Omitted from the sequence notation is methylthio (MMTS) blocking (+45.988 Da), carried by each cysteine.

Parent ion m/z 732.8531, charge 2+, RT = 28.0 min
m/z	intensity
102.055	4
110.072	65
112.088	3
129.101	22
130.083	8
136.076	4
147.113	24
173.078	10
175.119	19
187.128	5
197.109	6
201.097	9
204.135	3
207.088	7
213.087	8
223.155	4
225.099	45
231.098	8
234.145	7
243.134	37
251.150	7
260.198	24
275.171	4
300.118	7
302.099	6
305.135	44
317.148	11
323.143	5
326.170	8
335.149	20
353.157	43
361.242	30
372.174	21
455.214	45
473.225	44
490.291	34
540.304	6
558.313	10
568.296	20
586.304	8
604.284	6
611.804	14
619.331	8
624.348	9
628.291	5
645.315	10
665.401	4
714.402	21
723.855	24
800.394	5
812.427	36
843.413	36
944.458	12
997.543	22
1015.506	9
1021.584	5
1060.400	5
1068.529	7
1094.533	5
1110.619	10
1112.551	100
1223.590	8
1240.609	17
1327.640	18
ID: HSQPATPTPMQNR
Posterior probability: 99%
Lower-ranked matches: none found
PTMs: none | Molecular formula: C60H97N21O20S | Monoisotopic mass: 1463.6939 Da | Mass error: -1.6 ppm | Share of listed intensity explained: 43% | Precursor neutral mass: 1463.692 Da | Order not shown by the fragments: P7-T8, P9-N12
Annotated peaks: Imm-H 110.072, Imm-R-NH3 112.088, y1 175.119, b2-H2O 207.088, b2 225.099, b3-H2O 335.149, b3 353.157, b6-H2O 604.284, y11-H2O 2+ 611.804, y5-NH3 628.291, y5 645.315, precursor-H2O 2+ 723.855, y7 843.413, y8 944.458, y9 1015.506, y10-H2O 1094.533, y10 1112.551, y11-NH3 1223.590, y11 1240.609, y12 1327.640

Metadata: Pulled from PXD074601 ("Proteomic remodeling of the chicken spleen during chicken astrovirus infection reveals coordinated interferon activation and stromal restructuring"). Sample species: Gallus gallus. The study asks how chicken astrovirus infection, linked to white chick syndrome, changes the spleen proteome. Twenty-one-day-old specific-pathogen-free White Leghorn chickens were orally infected with the virus or given PBS, and spleens taken 4 days later were compared by label-free quantitative proteomics and integrated with earlier RNA-seq data. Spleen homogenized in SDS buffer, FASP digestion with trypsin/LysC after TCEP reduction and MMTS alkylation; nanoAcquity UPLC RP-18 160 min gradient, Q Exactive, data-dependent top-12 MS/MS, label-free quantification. Protease used: trypsin. The instrument was Q Exactive.